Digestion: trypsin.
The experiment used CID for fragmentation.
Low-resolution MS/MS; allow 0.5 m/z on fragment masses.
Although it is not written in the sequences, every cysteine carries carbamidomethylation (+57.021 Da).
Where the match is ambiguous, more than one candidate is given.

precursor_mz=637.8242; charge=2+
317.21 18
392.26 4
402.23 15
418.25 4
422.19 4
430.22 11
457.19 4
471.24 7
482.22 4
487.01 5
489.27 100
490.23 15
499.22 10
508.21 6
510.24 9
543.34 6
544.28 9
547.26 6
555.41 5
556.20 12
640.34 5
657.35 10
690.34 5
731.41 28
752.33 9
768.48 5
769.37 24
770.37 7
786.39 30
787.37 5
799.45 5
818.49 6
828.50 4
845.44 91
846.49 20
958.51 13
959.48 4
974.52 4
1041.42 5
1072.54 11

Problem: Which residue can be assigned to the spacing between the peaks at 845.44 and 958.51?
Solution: The residue matching the gap of 113.07 is leucine or isoleucine (L/I), residue mass 113.08.

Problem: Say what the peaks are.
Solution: 392.26 is y4 | 489.27 is y5 | 731.41 is y7 | 845.44 is y8 | 958.51 is y9 | 1072.54 is y10 | 430.22 is b4 | 544.28 is b5 | 657.35 is b6 | 786.39 is b7 | 1041.42 is b10 | 471.24 is y5-H2O | 828.50 is y8-NH3 | 640.34 is b6-NH3 | 768.48 is b7-H2O | 769.37 is b7-NH3 | 402.23 is a4 | 317.21 is b3 or y3-H2O | 490.23 is y5 M+1 | 770.37 is b7-NH3 M+1 | 787.37 is b7 M+1 | 846.49 is y8 M+1 | 959.48 is y9 M+1

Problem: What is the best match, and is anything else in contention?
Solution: MANINLEPGTSK
Probability correct: 0.99
Alternatives: nothing close